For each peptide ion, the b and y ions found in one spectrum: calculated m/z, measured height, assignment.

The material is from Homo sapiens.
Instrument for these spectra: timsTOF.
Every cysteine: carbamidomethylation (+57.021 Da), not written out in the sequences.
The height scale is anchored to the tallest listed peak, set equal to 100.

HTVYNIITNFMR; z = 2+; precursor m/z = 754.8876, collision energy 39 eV
239.114 (30) b2
338.182 (77) b3
453.228 (6) y3
501.246 (27) b4
567.271 (38) y4
615.289 (61) b5
668.318 (42) y5
728.373 (52) b6
781.403 (48) y6
841.457 (12) b7
894.487 (37) y7
1008.530 (63) y8
1171.593 (100) y9
1270.661 (34) y10
1371.709 (21) y11

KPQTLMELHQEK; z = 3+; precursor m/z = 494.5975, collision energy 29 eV
404.214 (100) y3
455.261 (31) b4
457.724 (46) y7^2
514.266 (56) y8^2
539.789 (49) b9^2
541.273 (54) y4
568.345 (30) b5
654.357 (23) y5
677.345 (33) y11^2
699.386 (11) b6
783.400 (71) y6
828.428 (57) b7
914.440 (22) y7
941.512 (26) b8
1027.524 (22) y8
1128.572 (19) y9

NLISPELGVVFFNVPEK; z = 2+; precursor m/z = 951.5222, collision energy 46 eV
341.218 (81) b3
373.208 (97) y3
428.250 (79) b4
767.430 (100) b7
1135.615 (47) y10
1474.794 (71) y13

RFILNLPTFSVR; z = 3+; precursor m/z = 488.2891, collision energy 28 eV
361.219 (84) y3
417.261 (61) b3
508.288 (47) y4
530.345 (15) b4
609.336 (34) y5
644.388 (100) b5
706.388 (71) y6
757.472 (29) b6

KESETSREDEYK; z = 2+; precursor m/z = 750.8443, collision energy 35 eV
310.176 (100) y2
474.219 (69) b4
554.246 (96) y4
1027.469 (99) y8
1062.470 (40) b9
1191.512 (55) b10
1243.544 (96) y10

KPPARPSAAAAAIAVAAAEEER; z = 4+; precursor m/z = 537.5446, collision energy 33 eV
226.155 (11) b2
304.162 (52) y2
433.204 (21) y3
438.756 (20) b9^2
474.275 (19) b10^2
509.793 (100) b11^2
545.312 (65) b12^2
550.346 (19) b5
562.247 (35) y4
601.854 (30) b13^2
633.284 (44) y5
637.372 (24) b14^2
704.321 (57) y6
722.425 (59) b16^2
775.358 (80) y7
874.427 (29) y8
876.505 (5) b9
922.505 (13) b20^2
945.464 (5) y9
947.542 (15) b10
1018.579 (8) b11
1058.548 (14) y10
1089.616 (24) b12

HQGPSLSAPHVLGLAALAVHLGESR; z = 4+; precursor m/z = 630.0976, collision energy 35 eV
262.151 (55) y2
399.217 (58) y7^2
438.222 (35) b9^2
448.215 (54) y4
506.752 (100) b10^2
561.299 (96) y5
620.315 (47) b6
641.339 (59) b13^2
698.358 (50) y6
733.399 (81) b15^2
768.918 (18) b16^2
778.384 (64) b8
797.426 (47) y7
825.460 (63) b17^2
868.464 (50) y8
875.437 (53) b9
981.548 (8) y9
1035.584 (47) b21^2
1123.622 (51) y11
1126.629 (23) y23^2
1536.828 (26) b16

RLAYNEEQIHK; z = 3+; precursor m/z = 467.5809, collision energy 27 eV
270.192 (53) b2
284.172 (73) y2
341.230 (79) b3
397.256 (68) y3
504.293 (34) b4
618.336 (100) b5
654.357 (62) y5
747.378 (61) b6

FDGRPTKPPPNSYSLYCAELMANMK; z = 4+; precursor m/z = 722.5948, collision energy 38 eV
392.196 (78) y3
418.704 (10) y7^2
463.233 (24) y4
476.225 (84) b4
498.767 (100) b9^2
594.274 (51) y5
647.831 (28) b12^2
674.326 (20) b6
707.358 (84) y6
729.362 (50) b13^2
772.878 (82) b14^2
797.359 (69) y13^2
802.421 (34) b7
829.420 (79) b15^2
836.400 (58) y7
907.438 (69) y8